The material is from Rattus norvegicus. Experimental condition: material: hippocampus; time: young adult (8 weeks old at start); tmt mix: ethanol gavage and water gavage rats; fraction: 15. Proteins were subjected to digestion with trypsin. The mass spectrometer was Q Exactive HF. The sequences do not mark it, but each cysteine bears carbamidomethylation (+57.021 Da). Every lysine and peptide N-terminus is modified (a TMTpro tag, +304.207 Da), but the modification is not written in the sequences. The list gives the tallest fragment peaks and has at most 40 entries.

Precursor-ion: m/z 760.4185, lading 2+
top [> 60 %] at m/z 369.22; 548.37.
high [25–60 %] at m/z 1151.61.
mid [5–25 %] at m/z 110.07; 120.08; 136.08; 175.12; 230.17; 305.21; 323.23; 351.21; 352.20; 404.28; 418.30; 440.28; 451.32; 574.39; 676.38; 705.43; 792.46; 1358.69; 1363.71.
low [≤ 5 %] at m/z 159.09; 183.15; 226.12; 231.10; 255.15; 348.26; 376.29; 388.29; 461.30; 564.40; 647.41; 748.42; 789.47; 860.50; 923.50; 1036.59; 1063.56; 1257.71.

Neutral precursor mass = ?
It comes to 1518.822 Da, via (m/z − 1.00728) × 2.

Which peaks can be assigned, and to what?
y1 175.12
y2-NH3 255.15
intact tag 305.21
y3-H2O 351.21
y3-NH3 352.20
y3 369.22
a1 376.29
b1 404.28
b2 461.30
b3 574.39
b4 705.43
b5 792.46
b6 923.50
b7 1036.59
b8 1151.61

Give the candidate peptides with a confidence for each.
VGLMSMIDPPR
Probability: 99%

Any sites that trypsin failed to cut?
Zero missed sites.

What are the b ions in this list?
b1, b2, b3, b4, b5, b6, b7 and b8.

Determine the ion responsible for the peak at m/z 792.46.
It is b5 at m/z 792.46: the first 5 residues (VGLMS), charge 1+.